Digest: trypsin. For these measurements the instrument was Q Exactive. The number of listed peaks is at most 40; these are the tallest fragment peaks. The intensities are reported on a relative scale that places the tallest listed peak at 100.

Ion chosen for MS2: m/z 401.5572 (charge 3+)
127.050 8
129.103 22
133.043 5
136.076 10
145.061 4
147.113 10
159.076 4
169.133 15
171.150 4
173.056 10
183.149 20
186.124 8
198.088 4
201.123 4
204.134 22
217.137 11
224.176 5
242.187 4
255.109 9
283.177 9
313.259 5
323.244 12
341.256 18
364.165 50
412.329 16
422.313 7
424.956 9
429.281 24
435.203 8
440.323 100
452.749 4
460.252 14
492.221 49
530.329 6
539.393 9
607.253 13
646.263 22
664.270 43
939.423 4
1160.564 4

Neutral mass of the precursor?
Result 1201.650 Da; calc: (m/z − 1.00728) × 3.

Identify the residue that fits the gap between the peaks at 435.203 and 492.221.
The observed gap, 57.018, agrees with the residue mass of glycine (G), 57.021.

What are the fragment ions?
147.113 (y1 +K), 204.134 (y2 +G), 364.165 (y3 +C[Carbamidomethyl]), 435.203 (y4 +A), 492.221 (y5 +G), 607.253 (y6 +D), 664.270 (y7 +G), 242.187 (b2 +KL), 341.256 (b3 +V), 440.323 (b4 +V), 539.393 (b5 +V), 129.103 (y1-H2O), 186.124 (y2-H2O), 646.263 (y7-H2O), 224.176 (b2-H2O), 323.244 (b3-H2O), 422.313 (b4-H2O), 313.259 (a3), 412.329 (a4), 145.061 (int(GD-CO)), 173.056 (int(GD)), 133.043 (C(cam) immonium)

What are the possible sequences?
KLVVVGDGAC[Carbamidomethyl]GK
Certainty: near certain, 99%

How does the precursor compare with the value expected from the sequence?
Calc. m/z 401.5569, error +0.7 ppm.

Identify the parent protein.
Rho-related GTP-binding protein RhoB (RHOB, P62745, Homo sapiens), residues 7 to 18 (other genes whose proteins hold it: 1).

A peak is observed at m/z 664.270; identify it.
At m/z 664.270 the ion is y7, which denotes the last 7 residues (GDGACGK), charge 1+.

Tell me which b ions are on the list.
b2, b3, b4 and b5.